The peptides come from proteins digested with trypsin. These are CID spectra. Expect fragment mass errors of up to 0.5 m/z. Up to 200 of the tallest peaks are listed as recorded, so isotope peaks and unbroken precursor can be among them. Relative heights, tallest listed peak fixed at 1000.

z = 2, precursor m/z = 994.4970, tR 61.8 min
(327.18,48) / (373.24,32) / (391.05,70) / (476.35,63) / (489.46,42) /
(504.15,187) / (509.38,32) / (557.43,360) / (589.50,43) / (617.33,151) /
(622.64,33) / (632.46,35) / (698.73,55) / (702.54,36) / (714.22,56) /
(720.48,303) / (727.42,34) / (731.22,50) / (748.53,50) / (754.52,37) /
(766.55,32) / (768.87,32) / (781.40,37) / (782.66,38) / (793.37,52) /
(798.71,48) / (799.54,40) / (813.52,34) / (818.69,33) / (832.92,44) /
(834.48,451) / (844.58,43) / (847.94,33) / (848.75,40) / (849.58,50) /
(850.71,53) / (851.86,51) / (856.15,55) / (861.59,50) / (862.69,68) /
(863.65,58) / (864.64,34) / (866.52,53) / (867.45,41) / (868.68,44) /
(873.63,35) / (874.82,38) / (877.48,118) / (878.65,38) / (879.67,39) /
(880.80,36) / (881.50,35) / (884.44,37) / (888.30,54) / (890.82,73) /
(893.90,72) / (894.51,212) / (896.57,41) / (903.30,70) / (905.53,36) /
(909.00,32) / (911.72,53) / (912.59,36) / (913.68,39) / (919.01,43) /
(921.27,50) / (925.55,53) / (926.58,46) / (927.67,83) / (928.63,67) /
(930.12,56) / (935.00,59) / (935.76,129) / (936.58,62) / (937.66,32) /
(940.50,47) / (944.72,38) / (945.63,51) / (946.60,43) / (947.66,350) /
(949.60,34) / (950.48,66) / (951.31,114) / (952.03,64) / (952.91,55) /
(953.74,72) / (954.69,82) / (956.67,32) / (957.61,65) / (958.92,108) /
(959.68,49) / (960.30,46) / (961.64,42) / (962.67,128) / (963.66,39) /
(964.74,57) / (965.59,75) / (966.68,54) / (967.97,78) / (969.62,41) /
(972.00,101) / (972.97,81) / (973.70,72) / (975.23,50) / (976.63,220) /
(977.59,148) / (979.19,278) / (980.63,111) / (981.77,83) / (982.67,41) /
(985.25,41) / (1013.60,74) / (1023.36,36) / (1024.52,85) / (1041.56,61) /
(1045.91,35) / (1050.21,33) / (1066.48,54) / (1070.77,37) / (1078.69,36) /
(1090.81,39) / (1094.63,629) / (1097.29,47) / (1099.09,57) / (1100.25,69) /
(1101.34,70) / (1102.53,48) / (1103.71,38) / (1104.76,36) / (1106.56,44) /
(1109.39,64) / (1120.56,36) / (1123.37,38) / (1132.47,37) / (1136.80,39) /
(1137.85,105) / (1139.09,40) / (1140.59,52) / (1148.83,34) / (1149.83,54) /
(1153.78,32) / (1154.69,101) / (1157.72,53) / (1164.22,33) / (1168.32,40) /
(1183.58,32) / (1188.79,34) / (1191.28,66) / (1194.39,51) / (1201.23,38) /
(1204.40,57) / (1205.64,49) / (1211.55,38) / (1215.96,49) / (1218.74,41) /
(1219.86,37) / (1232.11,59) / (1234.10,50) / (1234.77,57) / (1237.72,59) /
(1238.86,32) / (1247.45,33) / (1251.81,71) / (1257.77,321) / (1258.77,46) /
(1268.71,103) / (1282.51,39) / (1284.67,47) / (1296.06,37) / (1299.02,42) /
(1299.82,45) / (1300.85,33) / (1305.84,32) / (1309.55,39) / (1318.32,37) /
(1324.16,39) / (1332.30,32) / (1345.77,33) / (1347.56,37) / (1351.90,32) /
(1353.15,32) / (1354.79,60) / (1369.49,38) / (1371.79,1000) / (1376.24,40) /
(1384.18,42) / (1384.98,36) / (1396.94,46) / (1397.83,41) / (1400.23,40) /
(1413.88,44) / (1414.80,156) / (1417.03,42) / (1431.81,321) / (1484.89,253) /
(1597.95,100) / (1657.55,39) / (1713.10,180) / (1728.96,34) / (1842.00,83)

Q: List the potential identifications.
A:
1. M[Oxidation]QDLINYFLNYPEALK	high, 99%

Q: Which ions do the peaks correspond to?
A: y5 = 557.43 | y6 = 720.48 | y7 = 834.48 | y8 = 947.66 | y9 = 1094.63 | y10 = 1257.77 | y11 = 1371.79 | y12 = 1484.89 | y13 = 1597.95 | y14 = 1713.10 | b4 = 504.15 | b5 = 617.33 | b7 = 894.51 | b8 = 1041.56 | b9 = 1154.69 | b10 = 1268.71 | b11 = 1431.81 | b14 = 1728.96 | b15 = 1842.00 | y11-NH3 = 1354.79 | b3-H2O = 373.24 | b7-NH3 = 877.48 | b8-NH3 = 1024.52 | b11-NH3 = 1414.80 | a4 = 476.35 | a7 = 866.52 | b7-NH3 M+1 = 878.65 | y10 M+1 = 1258.77

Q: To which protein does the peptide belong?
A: ComX pheromone (comX, P45453), residues 1 to 16.

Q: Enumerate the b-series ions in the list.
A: b4, b5, b7, b8, b9, b10, b11, b14 and b15.

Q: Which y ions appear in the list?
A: y5, y6, y7, y8, y9, y10, y11, y12, y13 and y14.